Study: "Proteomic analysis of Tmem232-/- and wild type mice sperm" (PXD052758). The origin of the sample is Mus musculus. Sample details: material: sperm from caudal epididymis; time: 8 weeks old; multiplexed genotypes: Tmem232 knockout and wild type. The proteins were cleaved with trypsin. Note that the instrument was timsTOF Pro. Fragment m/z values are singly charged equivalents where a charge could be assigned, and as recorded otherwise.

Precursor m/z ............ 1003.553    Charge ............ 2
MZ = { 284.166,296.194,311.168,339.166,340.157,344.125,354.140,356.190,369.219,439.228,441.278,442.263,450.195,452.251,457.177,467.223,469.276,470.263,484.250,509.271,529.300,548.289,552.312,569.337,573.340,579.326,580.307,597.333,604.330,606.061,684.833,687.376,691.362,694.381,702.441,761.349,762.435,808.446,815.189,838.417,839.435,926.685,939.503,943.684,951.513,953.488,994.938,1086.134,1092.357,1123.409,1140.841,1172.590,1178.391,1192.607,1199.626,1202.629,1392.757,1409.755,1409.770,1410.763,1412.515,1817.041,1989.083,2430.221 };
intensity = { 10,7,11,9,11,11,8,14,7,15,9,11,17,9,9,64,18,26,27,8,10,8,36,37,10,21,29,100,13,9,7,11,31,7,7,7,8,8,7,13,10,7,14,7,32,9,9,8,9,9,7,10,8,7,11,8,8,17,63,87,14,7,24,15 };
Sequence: AGLQNLPITFLFSDTQIK - 0.90
Modified residues: none | Chemical formula: C93H148N22O27 | Explained intensity: 53% | Cleavages seen: 8 of 17
Annotation:
356.19  internal-LQN
467.22  b_5-NH3
469.28  internal-LQNL
484.25  b_5
509.27  internal-TFLF
569.34  a_6
579.33  b_6-H2O
580.31  b_6-NH3
597.33  b_6
604.33  y_5
691.36  y_6
694.38  b_7
838.42  y_7
951.51  y_8
1199.63  y_10
1409.77  y_12
1410.76  y_12 isotope